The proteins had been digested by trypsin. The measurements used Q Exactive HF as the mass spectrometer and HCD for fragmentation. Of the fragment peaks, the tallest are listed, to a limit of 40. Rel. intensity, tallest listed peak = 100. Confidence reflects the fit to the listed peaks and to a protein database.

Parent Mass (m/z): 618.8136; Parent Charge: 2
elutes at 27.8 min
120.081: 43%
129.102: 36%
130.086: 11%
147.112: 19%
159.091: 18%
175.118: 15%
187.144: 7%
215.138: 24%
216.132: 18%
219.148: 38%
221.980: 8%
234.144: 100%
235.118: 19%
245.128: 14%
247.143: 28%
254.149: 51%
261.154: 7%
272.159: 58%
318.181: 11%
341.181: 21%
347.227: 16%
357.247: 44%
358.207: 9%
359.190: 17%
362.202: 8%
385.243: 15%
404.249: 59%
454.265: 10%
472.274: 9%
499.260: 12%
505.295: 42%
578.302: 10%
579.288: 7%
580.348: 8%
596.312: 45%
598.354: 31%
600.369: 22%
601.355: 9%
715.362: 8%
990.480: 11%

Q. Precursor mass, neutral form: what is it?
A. Subtract 1.00728 from the m/z and multiply the result by 2: 1235.613 Da.

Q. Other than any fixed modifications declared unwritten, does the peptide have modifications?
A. None to report.

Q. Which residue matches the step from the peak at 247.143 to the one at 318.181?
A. Between the peaks lies a gap of 71.038, matching alanine (A), for which the residue mass is 71.037.

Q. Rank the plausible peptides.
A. VFAWHPHTNK
Assignment confidence: 0.99

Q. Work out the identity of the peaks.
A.
ion	m/z
y1	147.11
y2	261.15
y3	362.20
y4	499.26
y5	596.31
y8	990.48
b2	247.14
b3	318.18
y1-H2O	129.10
y1-NH3	130.09
y5-H2O	578.30
y5-NH3	579.29
y6-H2O	715.36
a2	219.15
F immonium	120.08
W immonium	159.09

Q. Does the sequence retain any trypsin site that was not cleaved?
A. No.

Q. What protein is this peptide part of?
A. Aladin (Aaas, P58742), residues 156 to 165.

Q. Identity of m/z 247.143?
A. m/z 247.143 is assigned as b2, that is, the first 2 residues (VF), charge 1+.